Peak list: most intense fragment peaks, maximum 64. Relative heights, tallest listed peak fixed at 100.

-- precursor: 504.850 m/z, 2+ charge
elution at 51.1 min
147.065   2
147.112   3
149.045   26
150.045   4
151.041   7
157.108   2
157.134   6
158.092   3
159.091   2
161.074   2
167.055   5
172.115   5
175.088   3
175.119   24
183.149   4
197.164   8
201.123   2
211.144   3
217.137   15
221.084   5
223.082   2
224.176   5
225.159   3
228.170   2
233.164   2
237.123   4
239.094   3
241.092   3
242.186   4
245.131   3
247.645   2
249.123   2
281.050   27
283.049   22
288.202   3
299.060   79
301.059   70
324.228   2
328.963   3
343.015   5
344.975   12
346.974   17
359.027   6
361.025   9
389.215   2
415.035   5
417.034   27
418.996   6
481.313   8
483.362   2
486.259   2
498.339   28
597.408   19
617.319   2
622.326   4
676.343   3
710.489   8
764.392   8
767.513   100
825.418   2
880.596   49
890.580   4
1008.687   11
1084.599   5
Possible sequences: {"KLGIVPILR": "medium", "KIGIVPILR": "very low"}
The sequence fits with Ile and with Leu.
Neutral mass: 1007.685 Da
Identified fragments, taking the likeliest candidate: y(1) = 175.12; y(2) = 288.20; y(4) = 498.34; y(5) = 597.41; y(6) = 710.49; y(7) = 767.51; y(8) = 880.60; b(2) = 242.19; y(1)-H2O = 157.11; y(1)-NH3 = 158.09; y(4)-NH3 = 481.31; b(2)-H2O = 224.18; b(2)-NH3 = 225.16; precursor = 1008.69; int(PIL) = 324.23

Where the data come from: The origin of the sample is Priestia megaterium NBRC 15308 = ATCC 14581. Conditions of this sample: strain: NBRC 15308 (ATCC 14581). The digesting enzyme was trypsin. The measurements were made on Q Exactive.